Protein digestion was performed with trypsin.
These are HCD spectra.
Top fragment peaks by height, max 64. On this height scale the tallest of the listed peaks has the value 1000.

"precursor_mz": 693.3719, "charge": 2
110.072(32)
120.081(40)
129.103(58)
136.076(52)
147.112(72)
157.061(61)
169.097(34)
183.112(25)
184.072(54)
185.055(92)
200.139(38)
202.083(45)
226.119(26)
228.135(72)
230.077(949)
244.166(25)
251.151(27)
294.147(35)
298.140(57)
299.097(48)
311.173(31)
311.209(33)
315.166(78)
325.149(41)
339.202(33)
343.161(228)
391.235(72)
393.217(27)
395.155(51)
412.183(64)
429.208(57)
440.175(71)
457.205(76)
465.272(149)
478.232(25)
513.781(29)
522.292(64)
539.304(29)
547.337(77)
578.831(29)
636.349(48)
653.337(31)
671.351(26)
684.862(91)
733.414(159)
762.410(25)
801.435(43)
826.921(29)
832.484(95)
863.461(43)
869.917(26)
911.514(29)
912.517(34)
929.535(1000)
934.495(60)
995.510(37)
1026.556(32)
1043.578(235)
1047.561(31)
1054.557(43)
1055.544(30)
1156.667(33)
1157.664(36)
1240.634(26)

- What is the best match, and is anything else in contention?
  NN[Deamidated]LNPVWRPFK
Match confidence: 0.90
Could also be: N[Deamidated]NLNPVWRPFK, 0.10
These differ only in where the modification sits.

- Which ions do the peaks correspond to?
  m/z 120.081: imm(F)
m/z 129.103: y1-H2O+
m/z 147.112: y1+
m/z 200.139: internal-LN-CO
m/z 202.083: a2+
m/z 228.135: internal-LN
m/z 230.077: b2+
m/z 311.173: internal-NPV
m/z 315.166: a3+
m/z 325.149: b3-H2O+
m/z 343.161: b3+
m/z 391.235: y3+
m/z 429.208: a4+
m/z 440.175: b4-NH3+
m/z 457.205: b4+
m/z 465.272: y7++
m/z 513.781: y8-NH3++
m/z 522.292: y8++
m/z 547.337: y4+
m/z 578.831: y9++
m/z 636.349: y10++
m/z 684.862: precursor-NH3++
m/z 733.414: y5+
m/z 832.484: y6+
m/z 912.517: y7-NH3+
m/z 929.535: y7+
m/z 995.510: b8+
m/z 1026.556: y8-NH3+
m/z 1043.578: y8+
m/z 1156.667: y9+
m/z 1157.664: y9+ isotope

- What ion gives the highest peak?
  The ion at m/z 929.535 is y7+, corresponding to the last 7 residues (PVWRPFK), charge 1+.

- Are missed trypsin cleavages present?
  None present.

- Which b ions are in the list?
  b2, b3, b4 and b8.